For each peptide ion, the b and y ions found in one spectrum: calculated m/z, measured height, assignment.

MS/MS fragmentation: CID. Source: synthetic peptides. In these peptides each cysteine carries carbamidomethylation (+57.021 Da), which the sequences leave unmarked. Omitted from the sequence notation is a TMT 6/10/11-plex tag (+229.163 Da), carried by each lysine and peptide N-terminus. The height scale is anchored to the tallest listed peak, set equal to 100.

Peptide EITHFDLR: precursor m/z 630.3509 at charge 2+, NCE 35
288.203 [66.99] "y2"
355.705 [2.00] "b4 2+"
359.213 [6.00] "b1"
472.297 [5.00] "b2"
486.753 [16.00] "b6 2+"
543.295 [5.00] "b7 2+"
550.298 [1.00] "y4"
573.345 [5.00] "b3"
687.357 [2.00] "y5"
710.403 [5.00] "b4"
788.405 [5.00] "y6"
857.472 [4.00] "b5"
901.489 [5.00] "y7"
972.499 [100.00] "b6"
1085.583 [3.00] "b7"

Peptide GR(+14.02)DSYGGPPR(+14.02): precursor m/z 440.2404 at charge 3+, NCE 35
143.597 [2.00] "y2 2+"
189.135 [17.00] "y1"
192.124 [10.00] "y3 2+"
220.634 [5.00] "y4 2+"
229.158 [16.00] "b2 2+"
249.145 [8.00] "y5 2+"
286.187 [100.00] "y2"
287.192 [37.01] "b1"
330.677 [25.00] "y6 2+"
374.193 [16.00] "y7 2+"
383.240 [35.01] "y3"
411.719 [27.00] "b5 2+"
431.706 [68.99] "y8 2+"
457.308 [3.00] "b2"
468.740 [98.00] "b7 2+"
497.283 [98.00] "y5"
516.765 [5.00] "y9 2+"
517.267 [43.99] "b8 2+"
565.793 [18.99] "b9 2+"
572.335 [16.00] "b3"
660.346 [20.00] "y6"
747.378 [42.99] "y7"
822.431 [1.00] "b5"
862.405 [4.00] "y8"
936.474 [5.00] "b7"

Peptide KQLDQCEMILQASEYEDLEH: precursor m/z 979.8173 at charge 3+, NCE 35
398.203 [3.00] "y3"
414.789 [1.00] "b3 2+"
472.302 [25.00] "b4 2+"
513.230 [3.00] "y4"
536.332 [3.00] "b5 2+"
587.428 [2.00] "b1"
616.347 [6.00] "b6 2+"
642.273 [3.00] "y5"
667.299 [5.00] "y11 2+"
680.868 [30.00] "b7 2+"
715.487 [1.00] "b2"
746.389 [52.98] "b8 2+"
789.361 [12.00] "y13 2+"
802.931 [100.00] "b9 2+"
805.336 [10.00] "y6"
828.571 [2.00] "b3"
859.473 [36.01] "b10 2+"
923.502 [56.01] "b11 2+"
934.379 [5.00] "y7"
943.598 [11.00] "b4"
959.021 [10.00] "b12 2+"
1002.537 [9.00] "b13 2+"
1021.411 [17.00] "y8"
1067.058 [17.00] "b14 2+"
1071.656 [2.00] "b5"
1092.448 [20.00] "y9"
1148.589 [5.00] "b15 2+"
1213.111 [13.00] "b16 2+"
1220.507 [8.00] "y10"
1231.687 [1.00] "b6"
1270.624 [33.01] "b17 2+"
1327.166 [16.00] "b18 2+"
1333.591 [18.01] "y11"
1360.729 [3.00] "b7"
1391.688 [50.00] "b19 2+"
1446.675 [4.00] "y12"
1491.770 [3.00] "b8"
1577.715 [2.00] "y13"
1604.854 [5.00] "b9"
1717.938 [3.00] "b10"
1845.997 [1.00] "b11"
1994.847 [1.00] "y16"

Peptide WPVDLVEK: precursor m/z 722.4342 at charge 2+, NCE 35
359.239 [3.00] "y4 2+"
376.276 [16.00] "y1"
416.250 [47.00] "b1"
505.318 [15.00] "y2"
513.302 [2.00] "b2"
514.813 [4.00] "y7 2+"
604.387 [8.00] "y3"
612.371 [6.00] "b3"
717.471 [16.00] "y4"
727.398 [13.00] "b4"
832.498 [7.00] "y5"
840.482 [6.00] "b5"
931.566 [3.00] "y6"
939.550 [6.00] "b6"
1028.619 [100.00] "y7"
1068.593 [7.00] "b7"

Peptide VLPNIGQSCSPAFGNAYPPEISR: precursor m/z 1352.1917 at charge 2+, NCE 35
442.323 [22.91] "b2"
504.278 [3.12] "y4"
601.330 [8.33] "y5"
625.812 [1.04] "y11 2+"
653.418 [8.33] "b4"
661.330 [3.12] "y12 2+"
698.383 [100.00] "y6"
753.373 [2.08] "y14 2+"
766.502 [15.62] "b5"
823.524 [7.29] "b6"
833.388 [3.12] "y15 2+"
861.446 [19.79] "y7"
876.904 [1.04] "y16 2+"
932.484 [11.46] "y8"
940.933 [3.12] "y17 2+"
951.582 [18.75] "b7"
969.444 [3.12] "y18 2+"
1025.986 [2.08] "y19 2+"
1038.615 [12.50] "b8"
1046.526 [11.46] "y9"
1083.008 [4.17] "y20 2+"
1103.548 [25.00] "y10"
1131.534 [15.62] "y21 2+"
1188.076 [41.67] "y22 2+"
1198.645 [22.91] "b9"
1250.616 [23.96] "y11"
1285.677 [22.91] "b10"
1321.654 [19.79] "y12"
1382.730 [1.04] "b11"
1418.706 [30.20] "y13"
1453.767 [12.50] "b12"
1505.738 [14.59] "y14"
1600.835 [11.46] "b13"
1657.857 [4.17] "b14"
1665.769 [9.38] "y15"
1752.801 [16.66] "y16"
1771.900 [6.25] "b15"
1842.937 [12.50] "b16"
1880.860 [3.12] "y17"
1937.881 [31.25] "y18"